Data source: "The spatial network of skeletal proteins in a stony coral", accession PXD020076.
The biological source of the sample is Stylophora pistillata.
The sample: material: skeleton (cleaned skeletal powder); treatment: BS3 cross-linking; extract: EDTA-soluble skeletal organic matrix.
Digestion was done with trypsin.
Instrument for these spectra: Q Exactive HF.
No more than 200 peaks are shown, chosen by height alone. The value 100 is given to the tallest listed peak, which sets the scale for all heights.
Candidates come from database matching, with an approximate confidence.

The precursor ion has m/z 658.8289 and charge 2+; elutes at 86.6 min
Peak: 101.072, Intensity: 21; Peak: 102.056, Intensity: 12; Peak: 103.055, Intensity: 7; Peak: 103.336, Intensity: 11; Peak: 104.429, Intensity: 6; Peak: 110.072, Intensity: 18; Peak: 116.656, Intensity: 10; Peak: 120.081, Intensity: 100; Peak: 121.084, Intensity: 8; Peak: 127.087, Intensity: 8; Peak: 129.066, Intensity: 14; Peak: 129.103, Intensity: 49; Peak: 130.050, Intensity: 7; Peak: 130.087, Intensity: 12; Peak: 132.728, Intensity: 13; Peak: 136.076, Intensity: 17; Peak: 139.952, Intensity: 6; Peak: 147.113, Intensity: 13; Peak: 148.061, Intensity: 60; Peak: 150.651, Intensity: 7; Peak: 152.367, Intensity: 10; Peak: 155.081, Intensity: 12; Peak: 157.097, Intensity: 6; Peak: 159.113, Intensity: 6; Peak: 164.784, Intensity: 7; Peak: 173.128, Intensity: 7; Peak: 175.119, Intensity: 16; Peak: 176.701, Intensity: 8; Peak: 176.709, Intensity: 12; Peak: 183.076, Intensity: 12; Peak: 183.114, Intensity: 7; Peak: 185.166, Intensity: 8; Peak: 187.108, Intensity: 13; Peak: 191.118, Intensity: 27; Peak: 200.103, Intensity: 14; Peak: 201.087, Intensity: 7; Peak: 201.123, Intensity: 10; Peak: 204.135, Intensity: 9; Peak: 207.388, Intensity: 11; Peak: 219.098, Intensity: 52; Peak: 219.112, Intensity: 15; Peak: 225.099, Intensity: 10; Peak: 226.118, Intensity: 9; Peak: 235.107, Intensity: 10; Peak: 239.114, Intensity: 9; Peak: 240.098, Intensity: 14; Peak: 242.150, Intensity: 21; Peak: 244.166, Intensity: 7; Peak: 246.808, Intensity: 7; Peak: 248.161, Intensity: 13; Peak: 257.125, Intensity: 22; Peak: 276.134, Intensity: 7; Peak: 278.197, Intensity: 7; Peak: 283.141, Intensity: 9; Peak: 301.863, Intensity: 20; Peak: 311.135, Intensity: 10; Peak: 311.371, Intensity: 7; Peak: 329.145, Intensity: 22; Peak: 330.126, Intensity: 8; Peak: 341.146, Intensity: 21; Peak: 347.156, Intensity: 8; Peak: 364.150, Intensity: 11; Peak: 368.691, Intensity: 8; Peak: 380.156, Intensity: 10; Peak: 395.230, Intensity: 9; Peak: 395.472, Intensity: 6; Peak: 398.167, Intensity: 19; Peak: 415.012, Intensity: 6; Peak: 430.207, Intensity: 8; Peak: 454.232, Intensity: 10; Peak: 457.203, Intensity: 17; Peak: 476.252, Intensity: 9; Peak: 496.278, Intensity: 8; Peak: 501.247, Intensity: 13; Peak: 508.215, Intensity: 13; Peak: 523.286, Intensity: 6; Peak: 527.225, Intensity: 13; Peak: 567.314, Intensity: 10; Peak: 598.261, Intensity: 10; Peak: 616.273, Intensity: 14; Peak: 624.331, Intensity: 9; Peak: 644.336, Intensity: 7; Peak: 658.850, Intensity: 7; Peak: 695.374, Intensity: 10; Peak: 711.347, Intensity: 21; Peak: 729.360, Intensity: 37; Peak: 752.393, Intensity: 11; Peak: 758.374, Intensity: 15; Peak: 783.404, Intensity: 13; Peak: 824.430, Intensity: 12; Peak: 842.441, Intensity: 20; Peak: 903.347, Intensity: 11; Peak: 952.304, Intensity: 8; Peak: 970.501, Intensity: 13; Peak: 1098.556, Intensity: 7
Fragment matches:
| m/z | ion |
|---|---|
| 148.061 | y1 |
| 219.098 | y2 |
| 347.156 | y3 |
| 219.112 | b2 |
| 276.134 | b3 |
| 430.207 | b5 |
| 501.247 | b6 |
| 616.273 | b7 |
| 729.360 | b8 |
| 842.441 | b9 |
| 970.501 | b10 |
| 1098.556 | b11 |
| 130.050 | y1-H2O |
| 201.087 | y2-H2O |
| 329.145 | y3-H2O |
| 330.126 | y3-NH3 |
| 457.203 | y4-H2O |
| 598.261 | b7-H2O |
| 711.347 | b8-H2O |
| 824.430 | b9-H2O |
| 191.118 | a2 |
| 226.118 | int PGA |
| 283.141 | int GPGA |
| 341.146 | int PGAD |
| 454.232 | int PGADI |
| 567.314 | int PGADIL |
| 101.072 | imm(Q) |
| 102.056 | imm(E) |
| 120.081 | imm(F) |
| 121.084 | imm(F) 13C |
Putative IDs:
  AFGPGADILQQAE (99%)
Modified residues: none; Formula: C58H89N15O20; Precursor mass error: +1.8 ppm; Explained intensity: 45%; Bonds covered: 10 of 12; Neutral mass: 1315.643 Da; Peptide ends: one end was not made by the enzyme